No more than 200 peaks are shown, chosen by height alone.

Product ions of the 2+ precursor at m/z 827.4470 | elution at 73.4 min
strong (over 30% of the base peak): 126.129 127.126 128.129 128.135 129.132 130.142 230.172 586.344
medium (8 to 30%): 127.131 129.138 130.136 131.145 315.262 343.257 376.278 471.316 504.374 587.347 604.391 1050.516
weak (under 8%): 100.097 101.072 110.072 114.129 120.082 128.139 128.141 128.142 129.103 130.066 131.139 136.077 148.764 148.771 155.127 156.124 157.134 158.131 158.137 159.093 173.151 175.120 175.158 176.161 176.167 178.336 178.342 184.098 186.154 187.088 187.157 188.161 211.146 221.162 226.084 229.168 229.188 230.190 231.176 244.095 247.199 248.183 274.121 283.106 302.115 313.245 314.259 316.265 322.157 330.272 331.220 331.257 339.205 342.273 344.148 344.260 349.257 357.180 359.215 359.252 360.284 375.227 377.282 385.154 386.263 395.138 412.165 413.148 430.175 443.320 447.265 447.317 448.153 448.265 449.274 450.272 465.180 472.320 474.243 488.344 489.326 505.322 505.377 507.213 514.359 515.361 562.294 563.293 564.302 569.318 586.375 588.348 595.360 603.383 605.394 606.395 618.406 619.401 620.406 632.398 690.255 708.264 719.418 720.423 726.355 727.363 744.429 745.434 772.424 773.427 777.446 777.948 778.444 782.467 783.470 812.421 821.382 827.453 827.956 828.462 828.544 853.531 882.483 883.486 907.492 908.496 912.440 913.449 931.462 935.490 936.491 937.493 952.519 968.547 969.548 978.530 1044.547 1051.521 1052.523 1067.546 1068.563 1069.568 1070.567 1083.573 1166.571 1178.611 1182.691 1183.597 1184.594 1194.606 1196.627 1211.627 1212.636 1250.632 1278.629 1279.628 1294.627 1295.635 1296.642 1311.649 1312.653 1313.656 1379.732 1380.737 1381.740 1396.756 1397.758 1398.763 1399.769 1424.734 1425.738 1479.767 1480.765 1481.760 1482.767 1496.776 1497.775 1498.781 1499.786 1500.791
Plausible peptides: {"[TMT6plex]-IQDWYDK[Succinyl]K[TMT6plex]": 0.90}
Modifications: a TMT 6/10/11-plex tag on the N-terminus, succinylation on K7 and a TMT 6/10/11-plex tag on K8; Theoretical neutral mass: 1652.8816 Da; Intensity explained: 83%; Bond coverage: 7 of 7; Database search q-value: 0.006
Fragment annotation:
- 101.072: imm Q
- 126.129: reporter
- 127.126: reporter
- 127.131: reporter
- 128.129: reporter
- 128.135: reporter
- 128.139: reporter
- 128.141: reporter
- 128.142: reporter
- 129.132: reporter
- 129.138: reporter
- 130.136: reporter
- 130.142: reporter
- 131.139: reporter
- 131.145: reporter
- 136.077: imm Y
- 159.093: imm W
- 230.172: cleaved tag
- 231.176: cleaved tag M+1
- 244.095: internal QD
- 274.121: internal DW-28
- 302.115: internal DW
- 315.262: a1
- 316.265: a1 M+1
- 343.257: b1
- 344.148: internal DK[Succinyl]
- 344.260: b1 M+1
- 359.252: y1-17
- 376.278: y1
- 377.282: y1 M+1
- 430.175: internal QDW
- 443.320: a2
- 465.180: internal DWY
- 471.316: b2
- 472.320: b2 M+1
- 507.213: internal YDK[Succinyl]
- 569.318: b3-17
- 586.344: b3
- 587.347: b3 M+1
- 588.348: b3 M+2
- 604.391: y2
- 605.394: y2 M+1
- 606.395: y2 M+2
- 719.418: y3
- 720.423: y3 M+1
- 744.429: a4
- 745.434: a4 M+1
- 772.424: b4
- 773.427: b4 M+1
- 827.453: precursor^2
- 827.956: precursor^2 M+1
- 828.462: precursor^2 M+2
- 882.483: y4
- 883.486: y4 M+1
- 907.492: a5
- 908.496: a5 M+1
- 935.490: b5
- 936.491: b5 M+1
- 937.493: b5 M+2
- 1050.516: b6
- 1051.521: b6 M+1
- 1052.523: b6 M+2
- 1068.563: y5
- 1069.568: y5 M+1
- 1070.567: y5 M+2
- 1166.571: y6-17
- 1183.597: y6
- 1184.594: y6 M+1
- 1250.632: a7
- 1278.629: b7
- 1279.628: b7 M+1
- 1294.627: y7-17
- 1295.635: y7-17 M+1
- 1296.642: y7-17 M+2
- 1311.649: y7
- 1312.653: y7 M+1
- 1313.656: y7 M+2

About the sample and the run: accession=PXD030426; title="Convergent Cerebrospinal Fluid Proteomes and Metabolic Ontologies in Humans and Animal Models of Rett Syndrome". Species listed for the study: Homo sapiens and Rattus norvegicus. Enzyme: trypsin. Recorded with HCD fragmentation (instrument: Orbitrap Fusion Lumos).